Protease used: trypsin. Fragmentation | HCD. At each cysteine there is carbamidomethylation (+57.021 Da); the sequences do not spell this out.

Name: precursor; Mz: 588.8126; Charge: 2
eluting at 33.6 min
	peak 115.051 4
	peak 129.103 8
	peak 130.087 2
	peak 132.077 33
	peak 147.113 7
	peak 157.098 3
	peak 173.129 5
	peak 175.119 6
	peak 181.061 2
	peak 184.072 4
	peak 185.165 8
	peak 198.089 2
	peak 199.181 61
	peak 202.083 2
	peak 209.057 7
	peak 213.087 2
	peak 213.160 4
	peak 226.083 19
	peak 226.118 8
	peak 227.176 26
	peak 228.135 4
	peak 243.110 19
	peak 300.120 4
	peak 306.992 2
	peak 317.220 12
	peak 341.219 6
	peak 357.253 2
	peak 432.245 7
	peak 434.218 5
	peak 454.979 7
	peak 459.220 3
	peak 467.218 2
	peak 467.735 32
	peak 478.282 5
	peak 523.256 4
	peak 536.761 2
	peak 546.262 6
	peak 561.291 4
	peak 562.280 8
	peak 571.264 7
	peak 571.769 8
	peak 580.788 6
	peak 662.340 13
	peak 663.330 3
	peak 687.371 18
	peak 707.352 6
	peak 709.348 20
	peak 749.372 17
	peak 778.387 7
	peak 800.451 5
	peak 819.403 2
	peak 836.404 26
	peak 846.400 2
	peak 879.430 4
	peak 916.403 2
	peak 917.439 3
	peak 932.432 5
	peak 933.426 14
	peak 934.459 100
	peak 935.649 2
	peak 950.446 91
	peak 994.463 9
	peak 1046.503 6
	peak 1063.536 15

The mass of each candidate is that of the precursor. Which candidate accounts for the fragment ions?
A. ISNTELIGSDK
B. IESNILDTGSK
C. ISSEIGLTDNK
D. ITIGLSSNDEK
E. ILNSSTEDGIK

E, ILNSSTEDGIK. Matched b and y fragment ions: 2 for A, 2 for B, 2 for C, 2 for D and 11 for E.

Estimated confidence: 99%
Fragment ions:
ion	m/z
y1-H2O+	129.103
y1-NH3+	130.087
y1+	147.113
int(NS-H2O)	184.072
a2+	199.181
int(NS)	202.083
b2+	227.176
int(LN)	228.135
y3+	317.220
b3+	341.219
y4+	432.245
y9-NH3++	467.218
y5+	561.291
y6+	662.340
y7+	749.372
y8+	836.404
y9-H2O+	932.432
y9-NH3+	933.426
y9+	950.446
y10-NH3+	1046.503
y10+	1063.536